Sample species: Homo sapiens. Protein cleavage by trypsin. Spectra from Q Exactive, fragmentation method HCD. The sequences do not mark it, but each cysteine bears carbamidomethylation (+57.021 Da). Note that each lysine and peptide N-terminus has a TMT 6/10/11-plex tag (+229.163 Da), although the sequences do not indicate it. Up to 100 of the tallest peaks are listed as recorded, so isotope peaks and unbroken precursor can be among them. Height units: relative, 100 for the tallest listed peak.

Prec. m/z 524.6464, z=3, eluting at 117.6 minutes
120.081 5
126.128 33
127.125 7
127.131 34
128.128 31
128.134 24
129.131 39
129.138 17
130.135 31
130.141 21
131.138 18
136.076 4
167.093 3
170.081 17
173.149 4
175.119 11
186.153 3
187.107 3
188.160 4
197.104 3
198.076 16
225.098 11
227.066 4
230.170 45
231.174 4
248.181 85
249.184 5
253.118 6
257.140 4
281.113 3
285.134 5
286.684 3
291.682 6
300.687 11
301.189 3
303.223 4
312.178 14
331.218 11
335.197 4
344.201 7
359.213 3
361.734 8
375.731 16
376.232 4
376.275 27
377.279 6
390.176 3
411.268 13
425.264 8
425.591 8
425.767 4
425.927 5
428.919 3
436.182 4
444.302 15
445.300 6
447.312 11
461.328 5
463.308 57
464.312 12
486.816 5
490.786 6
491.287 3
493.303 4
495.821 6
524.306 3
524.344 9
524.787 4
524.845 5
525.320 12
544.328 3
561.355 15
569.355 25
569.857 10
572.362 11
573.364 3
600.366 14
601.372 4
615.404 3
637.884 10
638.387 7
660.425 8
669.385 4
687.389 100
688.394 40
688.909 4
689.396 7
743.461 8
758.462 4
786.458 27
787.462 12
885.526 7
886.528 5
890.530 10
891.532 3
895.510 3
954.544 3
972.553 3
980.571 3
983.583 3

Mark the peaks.
687.39: b(4)+
463.31: y(2)+
230.17: cleaved tag
688.39: b(4)+ isotope
129.13: reporter
127.13: reporter
126.13: reporter
130.14: reporter
128.13: reporter
786.46: b(5)+
376.28: y(1)+
128.13: reporter
130.14: reporter
131.14: reporter
129.14: reporter
444.30: b(2)+
600.37: y(3)+
464.31: y(2)+ isotope
787.46: b(5)+ isotope
331.22: b(1)+
300.69: y(3)++
572.36: b(3)+
344.20: y(4)++
885.53: b(6)+
127.13: reporter
689.40: b(4)+ 2nd isotope
445.30: y(2)-H2O+
291.68: y(3)-H2O++
377.28: y(1)+ isotope
886.53: b(6)+ isotope
303.22: a(1)+
601.37: y(3)+ isotope
335.20: y(4)-H2O++
758.46: a(5)+
231.17: cleaved tag isotope
669.39: b(4)-H2O+
573.36: b(3)+ isotope
972.55: b(7)+
301.19: y(3)++ isotope
954.54: b(7)-H2O+

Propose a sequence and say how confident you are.
TLQDVVSHSK
Match confidence: fairly confident, 90%
Could also be: nothing close

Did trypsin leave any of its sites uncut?
None.

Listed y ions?
y1, y2, y3 and y4.